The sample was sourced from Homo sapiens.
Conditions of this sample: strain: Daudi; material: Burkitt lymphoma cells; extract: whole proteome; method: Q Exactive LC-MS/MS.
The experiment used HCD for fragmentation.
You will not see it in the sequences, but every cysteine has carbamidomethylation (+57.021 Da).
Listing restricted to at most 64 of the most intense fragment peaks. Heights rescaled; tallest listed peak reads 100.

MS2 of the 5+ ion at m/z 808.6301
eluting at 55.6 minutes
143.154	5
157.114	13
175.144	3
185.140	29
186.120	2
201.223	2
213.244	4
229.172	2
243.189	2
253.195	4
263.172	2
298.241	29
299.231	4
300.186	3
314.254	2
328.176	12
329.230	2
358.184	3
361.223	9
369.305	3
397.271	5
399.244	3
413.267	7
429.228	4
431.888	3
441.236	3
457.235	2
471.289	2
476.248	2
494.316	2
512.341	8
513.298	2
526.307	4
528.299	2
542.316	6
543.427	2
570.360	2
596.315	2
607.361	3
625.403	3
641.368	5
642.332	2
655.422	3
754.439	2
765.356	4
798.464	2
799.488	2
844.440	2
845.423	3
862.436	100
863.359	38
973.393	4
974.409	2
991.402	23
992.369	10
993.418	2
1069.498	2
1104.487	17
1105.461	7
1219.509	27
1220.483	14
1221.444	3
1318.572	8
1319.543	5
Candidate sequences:
1. LQLDRISVYYNEATGGKYVPRAILVDLEPGTMDSVR	0.60
Assignments: y_3 (361.223), y_4 (476.248), y_7 (765.356), b_15^2+ (862.436), y_9-NH3 (974.409)